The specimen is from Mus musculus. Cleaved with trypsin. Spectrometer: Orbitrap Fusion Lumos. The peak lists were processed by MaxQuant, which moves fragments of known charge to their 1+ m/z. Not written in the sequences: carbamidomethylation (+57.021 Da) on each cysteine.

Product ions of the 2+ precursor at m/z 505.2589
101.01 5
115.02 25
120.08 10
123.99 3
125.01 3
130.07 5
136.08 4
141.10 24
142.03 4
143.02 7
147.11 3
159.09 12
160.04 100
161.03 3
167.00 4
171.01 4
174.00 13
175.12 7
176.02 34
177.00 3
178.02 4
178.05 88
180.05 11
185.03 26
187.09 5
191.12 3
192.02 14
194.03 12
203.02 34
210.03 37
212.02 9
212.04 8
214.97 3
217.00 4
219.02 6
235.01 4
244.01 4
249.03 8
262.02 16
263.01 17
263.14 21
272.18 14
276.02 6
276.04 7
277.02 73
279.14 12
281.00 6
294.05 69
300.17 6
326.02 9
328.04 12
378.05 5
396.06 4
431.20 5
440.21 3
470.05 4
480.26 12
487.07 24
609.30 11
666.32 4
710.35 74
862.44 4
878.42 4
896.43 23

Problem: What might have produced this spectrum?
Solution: {"IWTESAFR": 0.99}

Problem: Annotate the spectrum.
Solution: y(1) at 175.12; y(4) at 480.26; y(5) at 609.30; y(6) at 710.35; y(7) at 896.43; b(2) at 300.17; y(7)-18 at 878.42; y(7)-17^2 at 440.21; a(2) at 272.18; imm(F) at 120.08; imm(W) at 159.09

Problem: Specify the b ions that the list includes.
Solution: b2.